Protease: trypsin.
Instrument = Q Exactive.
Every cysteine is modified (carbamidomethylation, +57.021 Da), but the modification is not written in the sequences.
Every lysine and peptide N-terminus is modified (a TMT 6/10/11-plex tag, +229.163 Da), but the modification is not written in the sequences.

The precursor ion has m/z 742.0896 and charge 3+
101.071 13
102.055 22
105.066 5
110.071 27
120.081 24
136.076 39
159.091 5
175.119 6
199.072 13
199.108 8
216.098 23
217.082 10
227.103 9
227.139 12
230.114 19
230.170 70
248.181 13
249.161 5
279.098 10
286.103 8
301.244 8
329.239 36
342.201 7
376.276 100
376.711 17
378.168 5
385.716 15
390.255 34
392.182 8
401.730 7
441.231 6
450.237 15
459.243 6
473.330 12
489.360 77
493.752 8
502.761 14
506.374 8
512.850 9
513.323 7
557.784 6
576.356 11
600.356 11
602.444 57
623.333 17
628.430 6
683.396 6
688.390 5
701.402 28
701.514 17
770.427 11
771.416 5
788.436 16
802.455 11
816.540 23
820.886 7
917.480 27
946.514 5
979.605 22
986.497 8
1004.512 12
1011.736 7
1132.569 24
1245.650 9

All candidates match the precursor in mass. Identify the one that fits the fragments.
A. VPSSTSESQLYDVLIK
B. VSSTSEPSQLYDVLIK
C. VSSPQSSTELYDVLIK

A; VPSSTSESQLYDVLIK. Number of matched b and y ions: 15 for A, 11 for B and 10 for C.

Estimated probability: 99%
Identified fragments: 376.276 y1, 489.360 y2, 602.444 y3, 701.514 y4, 816.540 y5, 979.605 y6, 329.239 b1, 513.323 b3, 600.356 b4, 701.402 b5, 788.436 b6, 917.480 b7, 1004.512 b8, 1132.569 b9, 1245.650 b10, 683.396 b5-H2O, 770.427 b6-H2O, 986.497 b8-H2O, 301.244 a1, 199.072 int. SE-H2O, 216.098 int. SQ, 217.082 int. SE, 279.098 int. YD, 378.168 int. YDV, 392.182 int. LYD, 101.071 imm. Q, 102.055 imm. E, 136.076 imm. Y, 230.170 intact tag